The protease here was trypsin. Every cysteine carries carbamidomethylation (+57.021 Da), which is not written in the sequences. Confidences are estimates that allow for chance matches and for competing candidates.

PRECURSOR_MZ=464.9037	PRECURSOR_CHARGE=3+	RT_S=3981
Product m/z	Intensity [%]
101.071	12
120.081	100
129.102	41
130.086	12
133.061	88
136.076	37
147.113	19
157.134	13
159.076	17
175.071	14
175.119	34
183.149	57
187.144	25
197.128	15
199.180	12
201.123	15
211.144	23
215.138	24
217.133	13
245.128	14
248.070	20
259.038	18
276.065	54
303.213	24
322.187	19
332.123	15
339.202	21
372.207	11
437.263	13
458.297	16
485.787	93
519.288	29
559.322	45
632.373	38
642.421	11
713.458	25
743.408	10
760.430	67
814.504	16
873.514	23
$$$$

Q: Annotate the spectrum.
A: 175.119 (y1 +R), 303.213 (y2 +K), 519.288 (y4 +SE), 632.373 (y5 +L), 760.430 (y6 +Q), 873.514 (y7 +I), 437.263 (y7^2), 485.787 (y8^2 +P), 559.322 (y9^2 +F), 276.065 (b2 +DC), 743.408 (y6-NH3), 372.207 (y6-NH3^2), 248.070 (a2), 183.149 (PI-CO internal), 201.123 (LS internal), 211.144 (PI internal), 217.133 (FP-CO internal), 245.128 (FP internal), 339.202 (PIQ internal), 101.071 (imm. Q), 120.081 (imm. F)

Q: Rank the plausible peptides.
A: {"DCFPIQLSEKR": 0.99}
Likely co-fragmented peptide: ITAALPTIK/2 at m/z 464.30, with 147.113 (y1), 215.138 (b2), 458.297 (y4), 642.421 (y6), 713.458 (y7), 814.504 (y8)